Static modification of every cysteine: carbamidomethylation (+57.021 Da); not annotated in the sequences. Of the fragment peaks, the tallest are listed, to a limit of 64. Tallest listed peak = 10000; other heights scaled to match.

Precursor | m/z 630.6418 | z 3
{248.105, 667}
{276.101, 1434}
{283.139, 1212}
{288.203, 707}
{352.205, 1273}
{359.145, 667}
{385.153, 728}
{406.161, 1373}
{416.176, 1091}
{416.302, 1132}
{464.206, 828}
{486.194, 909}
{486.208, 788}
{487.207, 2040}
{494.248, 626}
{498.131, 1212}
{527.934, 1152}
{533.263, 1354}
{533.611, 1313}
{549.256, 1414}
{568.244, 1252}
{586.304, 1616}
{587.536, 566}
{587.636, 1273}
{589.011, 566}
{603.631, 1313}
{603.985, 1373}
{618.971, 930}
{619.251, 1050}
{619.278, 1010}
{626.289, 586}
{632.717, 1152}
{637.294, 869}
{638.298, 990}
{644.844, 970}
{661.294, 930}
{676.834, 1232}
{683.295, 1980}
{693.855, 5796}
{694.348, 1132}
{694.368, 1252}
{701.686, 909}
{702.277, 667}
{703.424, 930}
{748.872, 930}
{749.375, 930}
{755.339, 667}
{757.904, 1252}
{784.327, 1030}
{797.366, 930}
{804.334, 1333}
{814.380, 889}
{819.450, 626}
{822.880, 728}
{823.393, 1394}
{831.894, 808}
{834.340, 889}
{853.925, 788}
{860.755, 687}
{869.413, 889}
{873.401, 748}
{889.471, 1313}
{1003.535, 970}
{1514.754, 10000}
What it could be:
* EVM(+15.99)GATNPANADEGTIRK	probable, 90%
Chemical formula: C76H128N24O30S
Theoretical neutral mass: 1888.8949 Da
Precursor mass error: +4.6 ppm
Matched intensity: 39%
Cleavages seen: 7 of 17
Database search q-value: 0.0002
Protein: Nucleoside diphosphate kinase (ndk, Q57E46)
Residues: 88-105
Taxon: Brucella abortus
Matched peaks: y15+ = 1514.754, y13++ = 693.855, y11++ = 586.304, internal-M(+15.99)GA = 276.101, b9-CH4SO+ = 823.393, y8+ = 889.471, y6++ = 352.205, internal-NPA = 283.139, y3+ = 416.302, y9+ = 1003.535, y6+ = 703.424, y15-H2O++ = 748.872, y15-NH3++ = 749.375, b5-H2O+ = 486.208, y16-NH3++ = 822.880, b7-NH3+ = 702.277

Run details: Sample origin: Brucella abortus. Recorded for this sample: material: cell lysate; extract: Strep-tag affinity pull-down of MpcA (MagStrep XT beads). Protease for the digest: trypsin. Spectrometer: timsTOF Pro.